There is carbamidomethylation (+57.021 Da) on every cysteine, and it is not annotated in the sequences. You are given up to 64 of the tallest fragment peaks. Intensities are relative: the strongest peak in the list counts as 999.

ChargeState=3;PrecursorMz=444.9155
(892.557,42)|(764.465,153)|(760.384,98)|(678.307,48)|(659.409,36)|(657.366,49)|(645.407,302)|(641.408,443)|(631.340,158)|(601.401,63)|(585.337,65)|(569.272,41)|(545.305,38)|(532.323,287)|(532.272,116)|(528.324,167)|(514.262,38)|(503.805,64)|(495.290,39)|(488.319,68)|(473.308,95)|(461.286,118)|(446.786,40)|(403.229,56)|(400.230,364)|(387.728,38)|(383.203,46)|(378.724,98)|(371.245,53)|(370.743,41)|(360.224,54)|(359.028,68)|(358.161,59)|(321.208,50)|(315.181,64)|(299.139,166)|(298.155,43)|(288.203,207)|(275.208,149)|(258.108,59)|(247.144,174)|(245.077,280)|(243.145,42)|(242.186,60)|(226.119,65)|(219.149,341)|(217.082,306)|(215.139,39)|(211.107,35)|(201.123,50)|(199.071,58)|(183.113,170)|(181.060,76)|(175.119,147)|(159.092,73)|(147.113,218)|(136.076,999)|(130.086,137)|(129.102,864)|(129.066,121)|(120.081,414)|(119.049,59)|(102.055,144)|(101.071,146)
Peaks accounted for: y1 +K = 147.113, y2 +K = 275.208, y4 +NV = 488.319, y5 +I = 601.401, y6 +Y = 764.465, y7 +K = 892.557, y7^2+ = 446.786, y8^2+ +N = 503.805, y9^2+ +Y = 585.337, b4 = 569.272, y1-18 = 129.102, y1-17 = 130.086, y8-17^2+ = 495.290, b5-17^2+ = 358.161, a2 = 299.139, imm Y = 136.076
Matches:
- YYNKYINVKK	99%
Calculated mass: 1331.7238 Da | Explained intensity: 34% | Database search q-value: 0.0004 | Protein: ATP synthase F(0) complex subunit f, mitochondrial (ATP5MF, P56134) | Species: Homo sapiens | Neutral mass: 1331.725 Da | Order not fixed by the main ion series: N7-V8

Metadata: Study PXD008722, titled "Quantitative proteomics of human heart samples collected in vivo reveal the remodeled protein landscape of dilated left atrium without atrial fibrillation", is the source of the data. Sampled organism(s): Homo sapiens. Experimental condition: material: right atrium biopsy; clinical group: mitral valve regurgitation; fraction: 5. The proteins were cleaved with trypsin. For these measurements the instrument was Q Exactive and fragmentation was done by HCD.